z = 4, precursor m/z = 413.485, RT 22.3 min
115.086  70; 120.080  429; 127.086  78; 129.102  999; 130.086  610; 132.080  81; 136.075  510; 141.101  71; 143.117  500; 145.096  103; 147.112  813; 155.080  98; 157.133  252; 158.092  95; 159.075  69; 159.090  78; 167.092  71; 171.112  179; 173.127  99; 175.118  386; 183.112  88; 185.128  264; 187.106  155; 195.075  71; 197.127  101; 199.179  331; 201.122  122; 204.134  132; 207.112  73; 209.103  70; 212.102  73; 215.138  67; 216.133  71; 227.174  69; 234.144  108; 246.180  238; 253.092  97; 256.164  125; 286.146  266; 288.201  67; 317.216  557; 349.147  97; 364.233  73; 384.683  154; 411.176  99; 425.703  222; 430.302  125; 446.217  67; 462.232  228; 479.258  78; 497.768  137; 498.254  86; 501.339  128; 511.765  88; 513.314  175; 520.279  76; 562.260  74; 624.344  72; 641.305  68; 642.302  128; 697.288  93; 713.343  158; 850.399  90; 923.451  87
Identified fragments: [(147.112, "y1 +K"), (246.180, "y2 +V"), (317.216, "y3 +A"), (430.302, "y4 +I"), (501.339, "y5 +A"), (227.174, "b2 +LL"), (364.233, "b3 +H"), (479.258, "b4 +D"), (923.451, "b8"), (462.232, "b8++"), (511.765, "b9++ +V"), (129.102, "y1-H2O"), (130.086, "y1-NH3"), (199.179, "a2"), (256.164, "AIA internal")]
Match: LLHDKSNDVQAIAVK - 0.99
Calculated mass: 1649.9101 Da; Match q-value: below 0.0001; Protein: TATA-binding protein interacting (TIP20) domain-containing protein (PTTT1_LOCUS8438, A0A8J9X1Z0); Species: Phaeodactylum tricornutum
Probably co-isolated: LSWHASGTYSK [z=3] - b2 201.122, y2 234.144, y4 498.254, y6 642.302, y7 713.343, y8 850.399

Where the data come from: The sample analysed here came from Phaeodactylum tricornutum. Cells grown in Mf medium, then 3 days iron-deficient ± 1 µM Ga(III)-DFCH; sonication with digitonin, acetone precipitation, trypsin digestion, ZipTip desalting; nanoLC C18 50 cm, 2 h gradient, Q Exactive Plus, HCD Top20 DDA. Experimental condition: material: cells. Proteins were proteolysed with trypsin. Run on Q Exactive Plus.